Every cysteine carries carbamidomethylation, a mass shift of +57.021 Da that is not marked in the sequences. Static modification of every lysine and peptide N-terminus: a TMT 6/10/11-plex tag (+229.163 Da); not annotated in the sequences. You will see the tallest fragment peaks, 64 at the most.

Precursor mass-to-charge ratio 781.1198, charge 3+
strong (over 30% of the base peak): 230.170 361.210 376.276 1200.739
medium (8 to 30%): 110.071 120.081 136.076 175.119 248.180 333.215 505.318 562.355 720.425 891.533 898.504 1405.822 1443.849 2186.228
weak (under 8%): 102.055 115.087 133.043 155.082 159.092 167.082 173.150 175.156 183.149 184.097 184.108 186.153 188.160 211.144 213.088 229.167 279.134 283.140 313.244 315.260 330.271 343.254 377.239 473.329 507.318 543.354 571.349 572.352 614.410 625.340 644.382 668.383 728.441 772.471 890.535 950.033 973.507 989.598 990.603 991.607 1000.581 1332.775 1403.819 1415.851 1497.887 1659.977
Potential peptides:
#1 LTAEAEELKPFFMK: very high, 99%
Elemental formula: C101[13C]12H180N19[15N]3O28S | Calculated monoisotopic mass: 2340.3372 Da | Explained intensity: 38% | Bond coverage: 7 of 13 | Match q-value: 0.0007 | Protein match: Sterol O-acyltransferase 1 (SOAT1, P35610) | Measured neutral mass: 2340.338 Da | Order not fixed by the main ion series: T2-E4, A5-E6, L8-K9, P10-F12
Ions assigned:
230.170 → intact tag
376.276 → y(1)
898.504 → y(5)
1443.849 → b(9)
120.081 → immonium F
1497.887 → y(8)
1415.851 → a(9)
644.382 → b(4)
343.254 → b(1)
102.055 → immonium E
315.260 → a(1)
973.507 → b(7)
507.318 → y(2)

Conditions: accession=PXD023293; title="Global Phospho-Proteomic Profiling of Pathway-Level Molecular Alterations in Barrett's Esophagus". The origin of the sample is Homo sapiens. Experimental condition: material: esophageal biopsy; multiplexed: Barrett's esophagus, paired adjacent normal and non-Barrett's control biopsies. The enzyme used for digestion was trypsin. The mass spectrometer was Q Exactive HF-X. Fragments with a clear isotope pattern were recalculated as singly charged ions.